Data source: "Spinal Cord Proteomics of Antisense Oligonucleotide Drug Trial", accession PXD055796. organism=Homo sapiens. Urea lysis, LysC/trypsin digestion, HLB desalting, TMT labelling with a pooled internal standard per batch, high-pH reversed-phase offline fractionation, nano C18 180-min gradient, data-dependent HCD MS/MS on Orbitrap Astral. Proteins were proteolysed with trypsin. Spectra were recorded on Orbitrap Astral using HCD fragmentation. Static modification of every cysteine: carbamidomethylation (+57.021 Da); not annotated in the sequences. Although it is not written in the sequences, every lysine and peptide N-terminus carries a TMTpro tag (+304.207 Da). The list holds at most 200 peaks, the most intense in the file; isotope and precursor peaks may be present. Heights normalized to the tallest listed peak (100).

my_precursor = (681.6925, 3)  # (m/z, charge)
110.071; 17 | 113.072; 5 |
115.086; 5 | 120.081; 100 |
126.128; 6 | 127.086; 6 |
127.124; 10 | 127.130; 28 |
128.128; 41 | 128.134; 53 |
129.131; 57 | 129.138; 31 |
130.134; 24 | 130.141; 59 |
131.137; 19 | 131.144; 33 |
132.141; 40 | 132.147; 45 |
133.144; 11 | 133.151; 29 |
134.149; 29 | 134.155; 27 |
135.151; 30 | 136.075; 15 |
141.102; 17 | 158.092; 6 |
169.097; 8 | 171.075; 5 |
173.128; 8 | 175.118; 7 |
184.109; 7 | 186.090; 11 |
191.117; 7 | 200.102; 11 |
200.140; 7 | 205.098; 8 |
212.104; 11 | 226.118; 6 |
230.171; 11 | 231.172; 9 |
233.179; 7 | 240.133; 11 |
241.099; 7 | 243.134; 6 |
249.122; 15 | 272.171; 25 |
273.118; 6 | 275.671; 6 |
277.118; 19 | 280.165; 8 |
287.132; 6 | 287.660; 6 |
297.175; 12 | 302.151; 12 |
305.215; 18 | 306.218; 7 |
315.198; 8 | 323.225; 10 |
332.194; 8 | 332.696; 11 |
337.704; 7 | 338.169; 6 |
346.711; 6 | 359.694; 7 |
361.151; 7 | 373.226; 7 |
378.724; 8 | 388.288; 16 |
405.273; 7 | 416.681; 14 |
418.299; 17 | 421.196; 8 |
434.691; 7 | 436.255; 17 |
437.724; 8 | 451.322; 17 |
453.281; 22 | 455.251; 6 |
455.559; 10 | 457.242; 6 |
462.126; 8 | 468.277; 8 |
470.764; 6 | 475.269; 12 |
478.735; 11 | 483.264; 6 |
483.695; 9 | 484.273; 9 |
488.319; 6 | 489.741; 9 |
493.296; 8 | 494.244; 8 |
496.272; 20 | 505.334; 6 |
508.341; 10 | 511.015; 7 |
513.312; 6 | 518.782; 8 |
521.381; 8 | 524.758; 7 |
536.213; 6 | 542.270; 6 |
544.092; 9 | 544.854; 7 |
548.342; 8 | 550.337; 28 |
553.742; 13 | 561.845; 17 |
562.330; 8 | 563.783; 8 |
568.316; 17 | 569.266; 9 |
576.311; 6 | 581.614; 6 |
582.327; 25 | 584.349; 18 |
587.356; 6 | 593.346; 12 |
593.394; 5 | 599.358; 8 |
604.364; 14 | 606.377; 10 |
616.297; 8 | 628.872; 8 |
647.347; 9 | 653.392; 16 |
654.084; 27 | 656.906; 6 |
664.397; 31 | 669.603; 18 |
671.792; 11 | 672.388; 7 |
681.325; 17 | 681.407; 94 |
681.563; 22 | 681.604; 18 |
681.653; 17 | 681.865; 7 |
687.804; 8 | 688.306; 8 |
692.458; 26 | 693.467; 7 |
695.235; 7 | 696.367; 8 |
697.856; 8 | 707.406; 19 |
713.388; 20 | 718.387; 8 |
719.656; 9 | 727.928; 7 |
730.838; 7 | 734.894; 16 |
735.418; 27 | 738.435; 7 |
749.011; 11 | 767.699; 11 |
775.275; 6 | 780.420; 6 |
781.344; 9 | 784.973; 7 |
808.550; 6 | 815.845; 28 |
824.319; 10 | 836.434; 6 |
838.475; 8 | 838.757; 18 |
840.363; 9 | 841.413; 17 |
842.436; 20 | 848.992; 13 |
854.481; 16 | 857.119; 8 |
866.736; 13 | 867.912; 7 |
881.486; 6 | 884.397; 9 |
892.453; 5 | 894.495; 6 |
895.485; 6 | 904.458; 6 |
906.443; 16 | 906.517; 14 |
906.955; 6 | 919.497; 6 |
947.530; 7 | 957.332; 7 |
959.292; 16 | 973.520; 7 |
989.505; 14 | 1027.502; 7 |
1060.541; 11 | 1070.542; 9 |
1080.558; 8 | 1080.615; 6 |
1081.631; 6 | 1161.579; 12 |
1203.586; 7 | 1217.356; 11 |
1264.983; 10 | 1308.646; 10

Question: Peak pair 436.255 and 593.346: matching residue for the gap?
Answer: The gap equals 157.091 and corresponds to arginine (R) with citrullination, which has a residue mass of 157.085.

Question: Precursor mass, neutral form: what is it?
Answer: 2042.056 Da, from (m/z − 1.00728) × 3.

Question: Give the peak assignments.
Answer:
175.12	y1 +R
272.17	y2 +P
513.31	y4 +QL
584.35	y5 +A
713.39	y6 +E
842.44	y7 +E
989.51	y8 +F
1060.54	y9 +A
1161.58	y10 +T
1308.65	y11 +F
436.26	b1 +M
593.35	b2 +R(+0.98)
297.18	b2++
332.70	b3++ +A
735.42	b4 +A
158.09	y1-NH3
696.37	y6-NH3
576.31	b2-NH3
647.35	b3-NH3
718.39	b4-NH3
359.69	b4-NH3++
483.26	b6-H2O++
518.78	b7-H2O++
120.08	imm. F
305.22	whole tag
126.13	reporter ion
127.12	reporter ion
127.13	reporter ion
128.13	reporter ion
128.13	reporter ion
129.13	reporter ion
129.14	reporter ion
130.13	reporter ion
130.14	reporter ion
131.14	reporter ion
131.14	reporter ion
132.14	reporter ion
132.15	reporter ion
133.14	reporter ion
133.15	reporter ion
134.15	reporter ion
134.16	reporter ion
135.15	reporter ion
306.22	whole tag isotope

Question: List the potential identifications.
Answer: MR(+0.98)AAFTAFEEAQLPR (strong)

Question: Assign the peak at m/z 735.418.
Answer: That peak, m/z 735.418, is b4: the first 4 residues (MRAA), charge 1+.

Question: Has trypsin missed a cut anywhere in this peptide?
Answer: None.

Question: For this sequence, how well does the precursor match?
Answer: The calculated m/z comes out at 681.6933, for an error of -1.1 ppm.